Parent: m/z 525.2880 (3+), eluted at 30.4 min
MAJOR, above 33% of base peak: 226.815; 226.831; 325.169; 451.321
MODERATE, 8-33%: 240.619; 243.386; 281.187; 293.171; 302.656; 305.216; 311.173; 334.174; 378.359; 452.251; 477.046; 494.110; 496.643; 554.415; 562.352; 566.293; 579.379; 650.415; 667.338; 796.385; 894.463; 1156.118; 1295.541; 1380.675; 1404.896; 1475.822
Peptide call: (tmtpro)-M(ox)NTEQAQK(tmtpro)
Match confidence: 0.99
Mods: a TMTpro tag on the N-terminus, oxidation on M1 and a TMTpro tag on K8; Mass error: -0.3 ppm; Explained intensity: 33%; Cleavages seen: 7 of 7; Taxon: Bdellovibrio bacteriovorus; Measured neutral mass: 1572.842 Da; Residues whose order the peaks leave open: none
Marked peaks: 305.216 intact tag; 451.321 y1; 452.251 b1; 562.352 y2-NH3; 566.293 b2; 579.379 y2; 650.415 y3; 667.338 b3; 796.385 b4

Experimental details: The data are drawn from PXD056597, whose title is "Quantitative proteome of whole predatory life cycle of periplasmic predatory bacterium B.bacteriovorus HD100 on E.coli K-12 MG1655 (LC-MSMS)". Sample origin: Bdellovibrio bacteriovorus HD100. Sample conditions: strain: HD100 and K-12 MG1655; material: cell pellet; genotype: wild type; medium: Ca/HEPES buffer. Proteins were subjected to digestion with trypsin. MS/MS acquired on Orbitrap Fusion Lumos.